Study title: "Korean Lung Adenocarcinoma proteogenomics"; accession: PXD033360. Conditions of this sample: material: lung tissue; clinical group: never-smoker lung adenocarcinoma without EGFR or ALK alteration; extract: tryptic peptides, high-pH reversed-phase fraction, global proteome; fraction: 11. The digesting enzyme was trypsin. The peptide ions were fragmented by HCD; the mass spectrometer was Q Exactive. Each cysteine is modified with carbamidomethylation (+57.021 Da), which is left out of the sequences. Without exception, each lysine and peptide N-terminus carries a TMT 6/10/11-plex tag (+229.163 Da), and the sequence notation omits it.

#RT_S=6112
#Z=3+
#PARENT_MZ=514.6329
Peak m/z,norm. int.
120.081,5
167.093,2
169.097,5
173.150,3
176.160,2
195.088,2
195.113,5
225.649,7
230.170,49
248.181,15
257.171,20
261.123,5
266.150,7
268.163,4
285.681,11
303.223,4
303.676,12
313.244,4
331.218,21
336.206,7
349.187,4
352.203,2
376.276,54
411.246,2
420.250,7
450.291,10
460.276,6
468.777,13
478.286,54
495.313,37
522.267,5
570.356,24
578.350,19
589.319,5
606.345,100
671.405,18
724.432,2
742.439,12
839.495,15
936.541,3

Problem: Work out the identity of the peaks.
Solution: y1 376.276, y2++ 257.171, y3 570.356, y3++ 285.681, y4 671.405, y4++ 336.206, y5 742.439, y6 839.495, y6++ 420.250, y7 936.541, y7++ 468.777, b1 331.218, b2 478.286, b3 606.345, y5-H2O 724.432, y6-H2O++ 411.246, b2-H2O 460.276, b3-NH3 589.319, a1 303.223, a2 450.291, a3 578.350, int(GH-CO) 167.093, int(PA) 169.097, int(GH) 195.088, int(PP) 195.113, int(PPA) 266.150, F immonium 120.081, whole tag 230.170

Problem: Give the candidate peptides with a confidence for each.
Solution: TFQPPATGHK (confidence 99%)

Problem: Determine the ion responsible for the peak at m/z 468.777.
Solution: m/z 468.777: y7++, the last 7 residues (PPATGHK), charge 2+.

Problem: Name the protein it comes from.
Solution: Gasdermin-D (GSDMD, P57764), residues 239 to 248.

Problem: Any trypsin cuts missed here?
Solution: Zero missed sites.

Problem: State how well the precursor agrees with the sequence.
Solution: The calculated m/z is 514.6329, so the error is +0.1 ppm.